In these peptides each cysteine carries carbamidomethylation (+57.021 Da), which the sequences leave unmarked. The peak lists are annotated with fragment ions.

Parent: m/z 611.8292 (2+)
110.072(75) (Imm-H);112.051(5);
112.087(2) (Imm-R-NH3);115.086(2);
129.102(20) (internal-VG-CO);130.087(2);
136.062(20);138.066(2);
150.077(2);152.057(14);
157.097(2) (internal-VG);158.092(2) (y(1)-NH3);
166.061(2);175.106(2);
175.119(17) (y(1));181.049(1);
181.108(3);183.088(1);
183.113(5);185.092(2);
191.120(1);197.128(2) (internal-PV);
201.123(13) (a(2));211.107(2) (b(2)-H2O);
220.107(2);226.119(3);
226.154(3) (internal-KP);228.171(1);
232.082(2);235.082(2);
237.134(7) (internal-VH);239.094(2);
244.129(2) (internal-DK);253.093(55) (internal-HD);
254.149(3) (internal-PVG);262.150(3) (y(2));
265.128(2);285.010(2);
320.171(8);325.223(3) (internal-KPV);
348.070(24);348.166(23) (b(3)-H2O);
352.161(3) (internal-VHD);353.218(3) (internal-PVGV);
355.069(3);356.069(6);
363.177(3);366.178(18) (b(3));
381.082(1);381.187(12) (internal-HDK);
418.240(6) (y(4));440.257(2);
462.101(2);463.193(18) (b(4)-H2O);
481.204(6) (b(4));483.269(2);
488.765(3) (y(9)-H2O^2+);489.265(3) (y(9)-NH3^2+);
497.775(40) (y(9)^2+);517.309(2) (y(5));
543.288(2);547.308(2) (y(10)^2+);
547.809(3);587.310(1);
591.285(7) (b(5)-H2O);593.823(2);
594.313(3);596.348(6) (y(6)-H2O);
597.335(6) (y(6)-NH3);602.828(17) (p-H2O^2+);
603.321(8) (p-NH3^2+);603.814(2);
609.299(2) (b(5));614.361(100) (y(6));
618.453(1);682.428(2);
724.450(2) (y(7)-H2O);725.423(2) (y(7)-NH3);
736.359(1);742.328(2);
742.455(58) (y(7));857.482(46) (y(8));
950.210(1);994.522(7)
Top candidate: EVHDKPVGVSR (99%)
Molecular formula: C52H87N17O17
Calculated monoisotopic mass: 1221.6466 Da
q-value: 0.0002
Measured neutral mass: 1221.644 Da

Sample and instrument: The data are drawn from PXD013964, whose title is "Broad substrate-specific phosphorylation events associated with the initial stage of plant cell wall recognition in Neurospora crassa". The sample was obtained from Neurospora crassa. Sample details: strain: FGSC 2489; genotype: wild type; medium: Vogel's salts, pre-grown on 2% sucrose; treatment: glucomannodextrins; dose: 2 mM; time: 2 minute. Digest: trypsin. Instrument | Q Exactive.